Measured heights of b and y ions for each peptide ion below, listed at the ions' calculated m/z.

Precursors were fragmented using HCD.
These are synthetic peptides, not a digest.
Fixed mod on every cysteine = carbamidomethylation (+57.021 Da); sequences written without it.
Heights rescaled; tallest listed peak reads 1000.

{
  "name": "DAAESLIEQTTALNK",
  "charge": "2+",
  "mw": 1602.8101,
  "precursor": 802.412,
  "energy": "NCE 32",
  "mz": [147.113, 187.071, 258.108, 261.156, 374.240, 387.151, 445.277, 474.183, 546.325, 587.267, 647.372, 775.431, 904.473, 1017.557, 1130.642, 1217.674, 1346.716],
  "intensity": [344, 1000, 926, 474, 339, 367, 429, 244, 342, 257, 256, 277, 959, 780, 238, 447, 138],
  "annotation": ["y1+", "b2+", "b3+", "y2+", "y3+", "b4+", "y4+", "b5+", "y5+", "b6+", "y6+", "y7+", "y8+", "y9+", "y10+", "y11+", "y12+"]
}

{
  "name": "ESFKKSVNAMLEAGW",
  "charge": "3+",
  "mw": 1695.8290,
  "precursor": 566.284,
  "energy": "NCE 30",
  "mz": [205.097, 217.082, 262.119, 333.156, 364.150, 492.245, 496.264, 561.784, 603.303, 618.326, 620.340, 682.848, 707.372, 718.366, 746.877, 806.441, 920.484, 991.521, 1122.561, 1235.645],
  "intensity": [1000, 51, 762, 59, 10, 8, 21, 68, 18, 78, 14, 135, 7, 62, 43, 14, 14, 30, 44, 9],
  "annotation": ["y1+", "b2+", "y2+", "y3+", "b3+", "b4+", "b9++", "b10++", "y11++", "b11++", "b5+", "b12++", "b6+", "b13++", "b14++", "b7+", "b8+", "b9+", "b10+", "b11+"]
}

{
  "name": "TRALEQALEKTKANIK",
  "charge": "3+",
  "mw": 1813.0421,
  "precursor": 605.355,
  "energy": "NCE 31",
  "mz": [147.113, 260.197, 337.713, 350.193, 385.711, 401.761, 442.277, 445.277, 466.282, 506.775, 522.824, 571.320, 573.372, 621.346, 674.420, 685.394, 699.378, 770.416, 777.934, 778.954, 802.515, 834.476, 883.500, 931.557, 1012.542, 1044.641],
  "intensity": [981, 226, 63, 188, 262, 122, 88, 136, 122, 100, 171, 427, 170, 172, 580, 133, 450, 1000, 225, 185, 306, 458, 424, 442, 439, 94],
  "annotation": ["y1+", "y2+", "y6++", "b6++", "b7++", "y7++", "b4+", "y4+", "y8++", "b9++", "y9++", "b5+", "y5+", "b11++", "y6+", "b12++", "b6+", "b7+", "b14++", "y14++", "y7+", "b15++", "b8+", "y8+", "b9+", "y9+"]
}

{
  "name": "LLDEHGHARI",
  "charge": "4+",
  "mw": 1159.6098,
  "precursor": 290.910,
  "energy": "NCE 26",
  "mz": [248.653, 277.164, 288.203, 312.155, 345.693, 349.849, 359.240, 410.215, 467.728, 496.299, 553.320, 690.379],
  "intensity": [21, 90, 50, 55, 731, 36, 204, 196, 1000, 211, 735, 117],
  "annotation": ["y4++", "y5++", "y2+", "y8+++", "y6++", "y9+++", "y3+", "y7++", "y8++", "y4+", "y5+", "y6+"]
}

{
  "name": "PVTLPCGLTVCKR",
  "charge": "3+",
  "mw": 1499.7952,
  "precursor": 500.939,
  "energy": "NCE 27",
  "mz": [175.119, 197.128, 298.176, 332.184, 411.260, 417.237, 463.245, 497.252, 545.778, 562.313, 602.320, 652.844, 663.361, 702.379, 725.365, 776.445, 833.466, 993.497, 1090.550],
  "intensity": [34, 194, 60, 40, 67, 15, 59, 35, 1000, 83, 129, 526, 196, 180, 76, 15, 88, 31, 114],
  "annotation": ["y1+", "b2+", "b3+", "y5++", "b4+", "y7++", "y3+", "y8++", "y9++", "y4+", "y10++", "y11++", "y5+", "y12++", "b7+", "y6+", "y7+", "y8+", "y9+"]
}

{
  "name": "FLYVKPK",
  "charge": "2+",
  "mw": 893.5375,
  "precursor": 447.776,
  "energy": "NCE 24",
  "mz": [147.113, 244.166, 261.160, 317.700, 372.261, 374.242, 424.223, 471.329, 634.392, 747.476],
  "intensity": [108, 59, 445, 79, 79, 60, 88, 174, 1000, 91],
  "annotation": ["y1+", "y2+", "b2+", "y5++", "y3+", "y6++", "b3+", "y4+", "y5+", "y6+"]
}

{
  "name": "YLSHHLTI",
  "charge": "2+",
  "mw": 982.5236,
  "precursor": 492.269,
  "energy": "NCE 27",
  "mz": [132.102, 233.150, 277.155, 319.656, 354.195, 364.187, 376.198, 410.737, 426.722, 501.246, 620.352, 638.305, 707.383, 751.389, 820.468, 852.436],
  "intensity": [255, 528, 403, 40, 90, 49, 218, 186, 721, 55, 80, 292, 1000, 353, 214, 149],
  "annotation": ["y1+", "y2+", "b2+", "b5++", "y6++", "b3+", "b6++", "y7++", "b7++", "b4+", "y5+", "b5+", "y6+", "b6+", "y7+", "b7+"]
}

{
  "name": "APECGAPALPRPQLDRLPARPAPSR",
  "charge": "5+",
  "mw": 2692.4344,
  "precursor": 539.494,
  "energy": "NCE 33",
  "mz": [169.097, 175.119, 298.140, 359.204, 374.228, 426.246, 458.170, 482.788, 515.192, 527.294, 560.839, 577.336, 609.687, 647.382, 671.061, 703.411, 727.091, 746.098, 799.441],
  "intensity": [385, 130, 128, 53, 238, 66, 48, 68, 65, 234, 157, 73, 91, 59, 69, 1000, 65, 367, 53],
  "annotation": ["b2+", "y1+", "b3+", "y3+", "y10+++", "y8++", "b4+", "y9++", "b5+", "y5+", "y10++", "y15+++", "y16+++", "y17+++", "y18+++", "y19+++", "y20+++", "y21+++", "y22+++"]
}

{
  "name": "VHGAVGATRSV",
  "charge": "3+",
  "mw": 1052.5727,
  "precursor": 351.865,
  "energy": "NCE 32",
  "mz": [118.086, 205.118, 231.637, 237.135, 267.156, 294.156, 361.219, 365.193, 462.267, 464.262, 521.283, 533.304, 590.326, 592.320],
  "intensity": [26, 58, 13, 512, 21, 730, 190, 687, 1000, 75, 164, 248, 562, 18],
  "annotation": ["y1+", "y2+", "y4++", "b2+", "y5++", "b3+", "y3+", "b4+", "y4+", "b5+", "b6+", "y5+", "y6+", "b7+"]
}

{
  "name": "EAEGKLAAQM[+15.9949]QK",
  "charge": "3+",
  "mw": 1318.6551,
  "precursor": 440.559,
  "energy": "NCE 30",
  "mz": [147.113, 201.087, 275.171, 275.636, 311.155, 403.215, 422.207, 467.263, 495.774, 550.265, 560.295, 595.814, 621.302, 628.330, 692.340, 805.424],
  "intensity": [387, 72, 219, 62, 195, 56, 659, 69, 723, 748, 379, 77, 1000, 320, 835, 522],
  "annotation": ["y1+", "b2+", "y2+", "y4++", "y5++", "y7++", "y3+", "y8++", "y9++", "y4+", "y10++", "y11++", "y5+", "b6+", "y6+", "y7+"]
}

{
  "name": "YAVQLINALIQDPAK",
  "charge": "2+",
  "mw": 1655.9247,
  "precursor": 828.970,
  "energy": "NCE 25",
  "mz": [147.113, 218.150, 235.108, 315.203, 334.176, 430.230, 462.235, 558.288, 575.319, 662.385, 671.372, 688.403, 711.919, 784.456, 802.446, 855.493, 873.483, 969.536, 986.567, 1082.620, 1099.651, 1195.704, 1227.710, 1323.763, 1342.737, 1422.832],
  "intensity": [48, 12, 380, 271, 157, 192, 254, 334, 367, 177, 378, 206, 145, 316, 46, 283, 138, 1000, 155, 878, 64, 517, 40, 292, 56, 52],
  "annotation": ["y1+", "y2+", "b2+", "y3+", "b3+", "y4+", "b4+", "y5+", "b5+", "y12++", "y6+", "b6+", "y13++", "y7+", "b7+", "y8+", "b8+", "y9+", "b9+", "y10+", "b10+", "y11+", "b11+", "y12+", "b12+", "y13+"]
}